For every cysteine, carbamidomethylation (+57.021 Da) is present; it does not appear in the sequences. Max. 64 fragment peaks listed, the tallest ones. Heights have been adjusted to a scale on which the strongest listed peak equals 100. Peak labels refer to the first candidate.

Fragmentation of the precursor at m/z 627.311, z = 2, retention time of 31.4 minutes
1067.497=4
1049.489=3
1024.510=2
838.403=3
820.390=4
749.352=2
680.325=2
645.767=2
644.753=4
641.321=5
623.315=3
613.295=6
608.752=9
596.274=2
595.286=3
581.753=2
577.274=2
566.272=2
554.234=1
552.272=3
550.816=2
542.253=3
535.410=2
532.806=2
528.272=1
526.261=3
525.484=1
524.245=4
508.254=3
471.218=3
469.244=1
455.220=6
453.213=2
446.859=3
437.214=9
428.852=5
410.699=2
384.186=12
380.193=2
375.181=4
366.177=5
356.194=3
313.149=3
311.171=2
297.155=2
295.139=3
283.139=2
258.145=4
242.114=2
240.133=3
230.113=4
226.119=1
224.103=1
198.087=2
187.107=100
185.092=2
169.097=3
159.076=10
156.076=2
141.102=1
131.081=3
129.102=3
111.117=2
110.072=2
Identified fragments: [(187.107, "y2 +PA"), (258.145, "y3 +A"), (641.321, "y8"), (1024.510, "y13"), (159.076, "b2 +SA"), (230.113, "b3 +A"), (384.186, "b5 +PG"), (471.218, "b6 +S"), (542.253, "b7 +A"), (613.295, "b8 +A"), (1067.497, "b14"), (169.097, "y2-H2O"), (240.133, "y3-H2O"), (455.220, "y6-H2O"), (526.261, "y7-H2O"), (623.315, "y8-H2O"), (366.177, "b5-H2O"), (453.213, "b6-H2O"), (524.245, "b7-H2O"), (595.286, "b8-H2O"), (1049.489, "b14-H2O"), (131.081, "a2"), (356.194, "a5"), (224.103, "internal PGS-H2O"), (226.119, "internal APG"), (242.114, "internal PGS"), (297.155, "internal AAPG"), (311.171, "internal AAPA"), (313.149, "internal APGS")]
Top candidate: SAAPGSAAPAAGSAPA
Assignment confidence: secure
Mods: none
Molecular formula: C52H84N16O20
Theoretical neutral mass: 1252.6048 Da
Matched intensity: 69%
Order not fixed by the main ion series: S1-A2, P4-G5, P9-S13, P15-A16

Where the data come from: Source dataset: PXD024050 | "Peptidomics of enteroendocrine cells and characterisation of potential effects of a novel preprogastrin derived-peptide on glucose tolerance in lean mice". Sample organism: Mus musculus. Prep note: protease digestion skipped. Spectra were acquired on Q Exactive.